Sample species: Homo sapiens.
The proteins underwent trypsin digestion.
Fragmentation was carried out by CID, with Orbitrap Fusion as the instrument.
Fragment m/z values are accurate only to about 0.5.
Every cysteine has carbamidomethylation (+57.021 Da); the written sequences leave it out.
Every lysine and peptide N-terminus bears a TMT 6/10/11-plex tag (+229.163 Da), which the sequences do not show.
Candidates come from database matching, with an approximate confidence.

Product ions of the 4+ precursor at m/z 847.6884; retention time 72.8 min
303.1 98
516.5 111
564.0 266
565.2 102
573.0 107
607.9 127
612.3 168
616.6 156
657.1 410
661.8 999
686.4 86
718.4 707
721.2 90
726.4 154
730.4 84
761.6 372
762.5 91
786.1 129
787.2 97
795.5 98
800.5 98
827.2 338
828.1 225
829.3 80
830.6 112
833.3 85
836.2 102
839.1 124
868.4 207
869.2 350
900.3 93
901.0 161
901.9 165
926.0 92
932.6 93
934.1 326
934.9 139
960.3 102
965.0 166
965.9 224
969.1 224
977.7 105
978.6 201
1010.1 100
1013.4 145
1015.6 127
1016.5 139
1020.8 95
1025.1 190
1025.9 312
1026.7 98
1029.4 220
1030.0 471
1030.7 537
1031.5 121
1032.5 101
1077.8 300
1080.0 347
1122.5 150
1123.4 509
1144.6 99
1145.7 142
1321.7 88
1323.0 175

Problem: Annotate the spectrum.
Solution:
303.1 y2
612.3 y5
726.4 y6
1321.7 y11
761.6 y13++
827.2 y14++
901.0 y15++
965.0 y16++
1029.4 y17++
1122.5 y19++
686.4 b4
800.5 b5
1144.6 b9
868.4 b14++
934.1 b15++
977.7 b16++
1025.1 b17-H2O++

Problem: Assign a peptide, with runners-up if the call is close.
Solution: {"LDLDNSGSLSVEEFMSLPELQQNPLVQR": "99%"}

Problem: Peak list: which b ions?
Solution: b4, b5, b9, b14, b15 and b16.

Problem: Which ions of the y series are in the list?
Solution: y2, y5, y6, y11, y13, y14, y15, y16, y17 and y19.

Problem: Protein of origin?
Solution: Calcineurin subunit B type 1 (PPP3R1, P63098), residues 30 to 57.